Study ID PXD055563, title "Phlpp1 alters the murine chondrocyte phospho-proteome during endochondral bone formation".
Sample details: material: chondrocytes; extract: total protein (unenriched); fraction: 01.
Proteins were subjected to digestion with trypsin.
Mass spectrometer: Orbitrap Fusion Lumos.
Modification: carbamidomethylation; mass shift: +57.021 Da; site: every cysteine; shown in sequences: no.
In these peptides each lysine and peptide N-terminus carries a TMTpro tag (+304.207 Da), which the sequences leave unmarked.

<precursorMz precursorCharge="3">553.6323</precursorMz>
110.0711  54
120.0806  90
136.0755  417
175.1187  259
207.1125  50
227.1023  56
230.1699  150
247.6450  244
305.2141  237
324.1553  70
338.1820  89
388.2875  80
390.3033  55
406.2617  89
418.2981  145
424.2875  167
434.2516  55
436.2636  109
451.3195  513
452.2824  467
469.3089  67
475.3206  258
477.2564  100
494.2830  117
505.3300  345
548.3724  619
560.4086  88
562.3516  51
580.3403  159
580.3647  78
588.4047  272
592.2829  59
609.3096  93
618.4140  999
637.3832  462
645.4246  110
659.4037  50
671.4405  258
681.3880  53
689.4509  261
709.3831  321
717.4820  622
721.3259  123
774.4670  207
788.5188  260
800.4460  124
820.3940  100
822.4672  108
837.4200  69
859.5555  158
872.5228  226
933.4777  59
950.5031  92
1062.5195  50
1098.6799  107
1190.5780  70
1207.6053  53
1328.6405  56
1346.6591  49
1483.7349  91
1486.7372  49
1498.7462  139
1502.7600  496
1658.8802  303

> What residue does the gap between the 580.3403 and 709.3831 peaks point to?
The gap equals 129.0428 and corresponds to glutamate (E), which has a residue mass of 129.0426.

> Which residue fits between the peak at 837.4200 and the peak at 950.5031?
Gap: 113.0831 | Match: leucine or isoleucine (L/I) | Residue mass: 113.0841

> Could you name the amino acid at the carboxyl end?
R = arginine.

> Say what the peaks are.
175.1187 (y1); 494.2830 (y3); 247.6450 (y3 2+); 609.3096 (y4); 837.4200 (y6); 950.5031 (y7); 1207.6053 (y9); 452.2824 (b1); 580.3403 (b2); 709.3831 (b3); 822.4672 (b4); 477.2564 (y3-NH3); 592.2829 (y4-NH3); 721.3259 (y5-NH3); 820.3940 (y6-NH3); 933.4777 (y7-NH3); 1062.5195 (y8-NH3); 1190.5780 (y9-NH3); 424.2875 (a1); 681.3880 (a3); 1658.8802 (parent); 120.0806 (immonium F); 136.0755 (immonium Y); 305.2141 (tag ion)

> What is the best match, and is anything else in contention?
#1 FQELVEDYRR, high

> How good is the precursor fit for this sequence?
Expected m/z 553.6322; deviation +0.1 ppm.

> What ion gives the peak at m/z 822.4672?
m/z 822.4672 is due to b4, that is, the first 4 residues (FQEL), charge 1+.